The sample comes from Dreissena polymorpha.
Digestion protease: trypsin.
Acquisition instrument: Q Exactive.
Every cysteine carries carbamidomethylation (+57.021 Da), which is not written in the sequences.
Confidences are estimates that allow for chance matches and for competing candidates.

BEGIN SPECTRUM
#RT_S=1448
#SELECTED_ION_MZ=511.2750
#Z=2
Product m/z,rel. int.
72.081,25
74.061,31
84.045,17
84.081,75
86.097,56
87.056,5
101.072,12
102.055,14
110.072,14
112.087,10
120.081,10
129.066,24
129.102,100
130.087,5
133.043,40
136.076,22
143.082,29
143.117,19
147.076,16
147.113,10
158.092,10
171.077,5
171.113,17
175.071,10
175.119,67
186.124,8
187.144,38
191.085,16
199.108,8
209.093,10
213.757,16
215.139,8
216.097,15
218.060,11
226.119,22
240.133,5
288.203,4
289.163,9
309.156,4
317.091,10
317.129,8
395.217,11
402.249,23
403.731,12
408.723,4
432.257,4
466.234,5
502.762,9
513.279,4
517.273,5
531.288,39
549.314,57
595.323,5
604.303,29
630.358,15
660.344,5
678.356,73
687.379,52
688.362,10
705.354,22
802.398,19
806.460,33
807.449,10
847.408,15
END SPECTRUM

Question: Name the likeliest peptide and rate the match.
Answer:
* TNKEFNLR | 99%

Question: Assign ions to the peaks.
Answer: a1 = 74.06, immonium E-H2O = 84.05, immonium K-NH3 = 84.08, immonium L/I = 86.10, immonium N = 87.06, immonium E = 102.06, immonium R-NH3 = 112.09, immonium F = 120.08, y1-NH3 = 158.09, y1 = 175.12, b2 = 216.10, y2 = 288.20, y6-NH3 2+ = 395.22, y3 = 402.25, y6 2+ = 403.73, prec-NH3 2+ = 502.76, y4 = 549.31, y5-H2O = 660.34, y5 = 678.36

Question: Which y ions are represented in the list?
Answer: y1, y2, y3, y4, y5 and y6.